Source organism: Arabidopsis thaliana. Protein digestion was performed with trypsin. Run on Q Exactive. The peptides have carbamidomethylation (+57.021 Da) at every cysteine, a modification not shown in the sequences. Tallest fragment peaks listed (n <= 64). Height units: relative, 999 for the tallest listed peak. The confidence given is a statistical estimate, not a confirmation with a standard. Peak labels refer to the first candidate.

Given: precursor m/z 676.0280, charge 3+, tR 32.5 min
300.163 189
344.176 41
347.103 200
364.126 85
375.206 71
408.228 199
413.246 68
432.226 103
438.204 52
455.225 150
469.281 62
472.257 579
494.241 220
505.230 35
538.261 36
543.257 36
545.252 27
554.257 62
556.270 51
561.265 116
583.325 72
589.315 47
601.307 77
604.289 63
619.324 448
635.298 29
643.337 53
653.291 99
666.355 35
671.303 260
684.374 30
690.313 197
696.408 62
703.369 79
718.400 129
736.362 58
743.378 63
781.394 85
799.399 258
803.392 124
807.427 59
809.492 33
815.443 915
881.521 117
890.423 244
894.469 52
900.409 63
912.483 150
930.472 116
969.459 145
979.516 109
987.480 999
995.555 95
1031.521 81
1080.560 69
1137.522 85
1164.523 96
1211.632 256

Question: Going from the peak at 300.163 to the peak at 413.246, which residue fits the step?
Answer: The gap is 113.083, which matches leucine or isoleucine (L/I), residue mass 113.084.

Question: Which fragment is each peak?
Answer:
- 300.163: b3
- 375.206: y3
- 408.228: y7++
- 413.246: b4
- 455.225: y4-NH3
- 472.257: y4
- 619.324: y5
- 718.400: y6
- 743.378: y14++
- 807.427: y15++
- 815.443: y7
- 881.521: b9
- 912.483: y8-H2O
- 930.472: y8
- 995.555: b10
- 1031.521: y9
- 1211.632: b12

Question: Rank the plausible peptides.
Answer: ADIIKPGSVNTDPVFPNNK
Reliability: 0.99

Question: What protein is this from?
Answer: Photosystem I chlorophyll a/b-binding protein 2, chloroplastic (LHCA2, Q9SYW8), residues 157 to 175; number of other genes with the same peptide: 1.

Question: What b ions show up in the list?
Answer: b3, b4, b9, b10 and b12.

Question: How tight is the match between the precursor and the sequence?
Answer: The error is +4.5 ppm relative to the theoretical m/z of 676.0250.